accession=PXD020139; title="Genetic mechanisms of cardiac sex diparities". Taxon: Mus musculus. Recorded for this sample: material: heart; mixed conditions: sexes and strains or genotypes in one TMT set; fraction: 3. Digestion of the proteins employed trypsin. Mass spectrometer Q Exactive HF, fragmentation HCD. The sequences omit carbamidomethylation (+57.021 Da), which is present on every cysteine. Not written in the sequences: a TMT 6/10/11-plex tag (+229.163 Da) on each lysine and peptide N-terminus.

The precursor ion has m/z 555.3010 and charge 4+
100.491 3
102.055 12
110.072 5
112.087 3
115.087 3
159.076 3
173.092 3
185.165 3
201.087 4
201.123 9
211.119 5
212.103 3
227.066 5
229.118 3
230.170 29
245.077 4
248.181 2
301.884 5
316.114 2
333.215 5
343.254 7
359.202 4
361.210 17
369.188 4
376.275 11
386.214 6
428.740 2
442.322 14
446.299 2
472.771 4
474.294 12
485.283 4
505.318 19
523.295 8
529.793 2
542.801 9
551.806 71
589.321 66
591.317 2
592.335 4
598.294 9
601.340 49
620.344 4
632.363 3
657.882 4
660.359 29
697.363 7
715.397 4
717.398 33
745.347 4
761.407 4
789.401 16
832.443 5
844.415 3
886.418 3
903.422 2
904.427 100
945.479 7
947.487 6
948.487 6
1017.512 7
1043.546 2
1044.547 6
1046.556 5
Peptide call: MLDAEDIVGTARPDEK [0.99]
Formula: C89[13C]8H162N22[15N]2O32S; Monoisotopic mass: 2217.1717 Da; Bonds covered: 14 of 15; Protein match: Alpha-actinin-1 (Actn1, Q7TPR4); Taxon: Mus musculus; Observed mass: 2217.175 Da
Peak annotations:
102.055,imm. E
112.087,imm. R-NH3
159.076,int. GT
173.092,int. TA
201.087,int. AE
201.123,int. LD-CO
227.066,int. ED-H2O
229.118,int. LD
230.170,whole tag
245.077,int. ED
316.114,int. DAE
333.215,a1
359.202,y4++
361.210,b1
369.188,int. RPD
376.275,y1
386.214,int. GTAR
428.740,y5-NH3++
446.299,a2
472.771,y6++
474.294,b2
505.318,y2
523.295,y7++
542.801,y8-H2O++
551.806,y8++
589.321,b3
592.335,y9-H2O++
601.340,y9++
620.344,y3
632.363,a4
657.882,y10++
660.359,b4
715.397,y11++
717.398,y4
761.407,a5
789.401,b5
886.418,b6-H2O
904.427,b6
1017.512,b7